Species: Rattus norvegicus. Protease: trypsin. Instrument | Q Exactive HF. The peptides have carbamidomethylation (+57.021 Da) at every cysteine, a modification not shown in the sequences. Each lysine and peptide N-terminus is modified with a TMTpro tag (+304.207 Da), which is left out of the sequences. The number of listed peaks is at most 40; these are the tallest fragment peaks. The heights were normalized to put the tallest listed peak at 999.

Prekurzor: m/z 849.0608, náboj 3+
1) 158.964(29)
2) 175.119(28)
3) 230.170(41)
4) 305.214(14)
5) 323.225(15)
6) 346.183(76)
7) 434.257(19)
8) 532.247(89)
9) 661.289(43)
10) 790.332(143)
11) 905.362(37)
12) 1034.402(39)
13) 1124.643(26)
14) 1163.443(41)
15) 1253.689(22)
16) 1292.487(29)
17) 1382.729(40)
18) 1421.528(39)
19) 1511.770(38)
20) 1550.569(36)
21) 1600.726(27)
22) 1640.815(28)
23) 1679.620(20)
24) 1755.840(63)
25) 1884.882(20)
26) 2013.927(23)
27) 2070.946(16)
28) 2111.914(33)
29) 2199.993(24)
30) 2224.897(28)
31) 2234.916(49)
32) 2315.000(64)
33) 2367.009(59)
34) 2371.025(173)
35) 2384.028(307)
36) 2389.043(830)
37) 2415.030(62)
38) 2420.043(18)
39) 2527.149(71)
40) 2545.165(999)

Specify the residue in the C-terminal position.
Arginine, i.e. R.

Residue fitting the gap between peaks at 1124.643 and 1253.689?
The gap amounts to 129.046; the matching residue is glutamate (E) at residue mass 129.043.

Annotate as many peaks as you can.
y1 (175.119) | cleaved tag (305.214) | y3 (346.183) | b1 (434.257) | y5 (532.247) | y6 (661.289) | y7 (790.332) | y8 (905.362) | y9 (1034.402) | b4 (1124.643) | y10 (1163.443) | b5 (1253.689) | y11 (1292.487) | b6 (1382.729) | y12 (1421.528) | b7 (1511.770) | y13 (1550.569) | b8 (1640.815) | y14 (1679.620) | b9 (1755.840) | b10 (1884.882) | b11 (2013.927) | b12 (2070.946) | y15 (2111.914) | b13 (2199.993) | precursor (2545.165)

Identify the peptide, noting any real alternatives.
{"EKEEEEEEDEEGEGNR": 0.99}

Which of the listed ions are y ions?
y1, y3, y5, y6, y7, y8, y9, y10, y11, y12, y13, y14 and y15.

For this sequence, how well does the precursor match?
Since the calculated m/z is 849.0605, the error works out to +0.4 ppm.